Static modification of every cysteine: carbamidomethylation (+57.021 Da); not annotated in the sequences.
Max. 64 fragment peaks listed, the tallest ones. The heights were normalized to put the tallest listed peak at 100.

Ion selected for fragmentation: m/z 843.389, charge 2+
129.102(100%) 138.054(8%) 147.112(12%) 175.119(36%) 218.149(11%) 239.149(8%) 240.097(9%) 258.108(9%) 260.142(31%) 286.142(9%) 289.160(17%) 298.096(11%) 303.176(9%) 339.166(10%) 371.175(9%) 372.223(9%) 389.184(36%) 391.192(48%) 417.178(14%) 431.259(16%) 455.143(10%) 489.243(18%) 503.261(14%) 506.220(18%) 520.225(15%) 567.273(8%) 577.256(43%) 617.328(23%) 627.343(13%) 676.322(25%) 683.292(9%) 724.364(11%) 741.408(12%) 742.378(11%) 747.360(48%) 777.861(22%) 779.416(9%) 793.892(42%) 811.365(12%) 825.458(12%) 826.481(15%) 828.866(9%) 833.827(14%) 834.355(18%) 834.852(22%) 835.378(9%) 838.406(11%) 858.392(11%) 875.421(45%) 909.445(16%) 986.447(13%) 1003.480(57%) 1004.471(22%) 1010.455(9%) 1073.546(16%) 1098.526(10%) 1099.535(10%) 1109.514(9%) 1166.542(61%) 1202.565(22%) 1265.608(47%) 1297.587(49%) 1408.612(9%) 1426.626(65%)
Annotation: y1+ at 175.119, y3+ at 391.192, y4+ at 506.220, y5+ at 577.256, y6+ at 676.322, y7+ at 747.360, y8+ at 875.421, y9+ at 1003.480, y10+ at 1166.542, y11+ at 1297.587, y12+ at 1426.626, y13++ at 777.861, b2+ at 260.142, b3+ at 389.184, b4+ at 520.225, b5+ at 683.292, b9+ at 1109.514, y8-NH3+ at 858.392, y9-NH3+ at 986.447, y12-H2O+ at 1408.612, b3-H2O+ at 371.175
Top hit: MKEMYQQAVADSER (probable)
PTMs: none
Monoisotopic mass: 1684.7549 Da
Share of listed intensity explained: 49%
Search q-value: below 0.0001
Observed mass: 1684.763 Da

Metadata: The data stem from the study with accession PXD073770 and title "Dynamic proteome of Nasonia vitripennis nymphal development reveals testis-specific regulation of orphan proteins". The sample was obtained from Nasonia vitripennis. enzyme=trypsin. Measurements were performed with Q Exactive HF as the instrument.